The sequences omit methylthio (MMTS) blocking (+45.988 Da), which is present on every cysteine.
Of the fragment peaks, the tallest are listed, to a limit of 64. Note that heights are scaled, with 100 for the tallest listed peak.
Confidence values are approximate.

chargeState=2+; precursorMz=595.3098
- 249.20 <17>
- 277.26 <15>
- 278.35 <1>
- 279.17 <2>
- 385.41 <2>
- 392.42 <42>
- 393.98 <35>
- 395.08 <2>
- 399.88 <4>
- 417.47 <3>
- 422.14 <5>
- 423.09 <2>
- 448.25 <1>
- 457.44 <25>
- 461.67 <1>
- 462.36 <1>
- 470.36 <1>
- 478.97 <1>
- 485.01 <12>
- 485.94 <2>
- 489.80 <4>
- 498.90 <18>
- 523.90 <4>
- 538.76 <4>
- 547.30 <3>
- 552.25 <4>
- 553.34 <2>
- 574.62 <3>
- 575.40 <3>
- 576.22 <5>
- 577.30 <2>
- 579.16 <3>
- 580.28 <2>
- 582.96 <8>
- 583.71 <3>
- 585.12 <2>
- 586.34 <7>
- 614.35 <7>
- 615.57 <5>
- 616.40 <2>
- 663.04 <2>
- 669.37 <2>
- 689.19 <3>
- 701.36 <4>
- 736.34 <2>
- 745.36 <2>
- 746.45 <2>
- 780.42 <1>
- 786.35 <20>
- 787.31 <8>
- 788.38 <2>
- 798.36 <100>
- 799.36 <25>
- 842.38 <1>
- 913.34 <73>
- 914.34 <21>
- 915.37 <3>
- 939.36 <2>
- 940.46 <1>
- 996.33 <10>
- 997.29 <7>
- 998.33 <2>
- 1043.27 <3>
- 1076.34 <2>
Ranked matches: {"LYDPSPEIQK": "99%"}
PTMs: none; Intensity explained: 62%; Source protein: ATP synthase-coupling factor 6, mitochondrial (BEMITA_LOCUS10584, A0A9P0AHL8); Residues: 55-64; Order taken from the database: P6-K10
Interpreted peaks: a2 = 249.20; b2 = 277.26; b3 = 392.42; y7²⁺ = 399.88; y8²⁺ = 457.44; y9²⁺ = 538.76; b5 = 576.22; b5 iso1 = 577.30; parent-H2O²⁺ = 586.34; y5 = 614.35; y6 = 701.36; y7 = 798.36; y7 iso1 = 799.36; y8 = 913.34; y8 iso1 = 914.34

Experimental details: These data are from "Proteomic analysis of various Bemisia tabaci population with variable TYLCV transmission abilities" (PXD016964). Sample origin: Bemisia tabaci. Sample conditions: material: whole adult insects; medium: cotton seedlings. The proteins underwent trypsin digestion. The mass spectrometer used for acquisition was LTQ Orbitrap Velos. Low-resolution MS/MS; allow 0.5 m/z on fragment masses.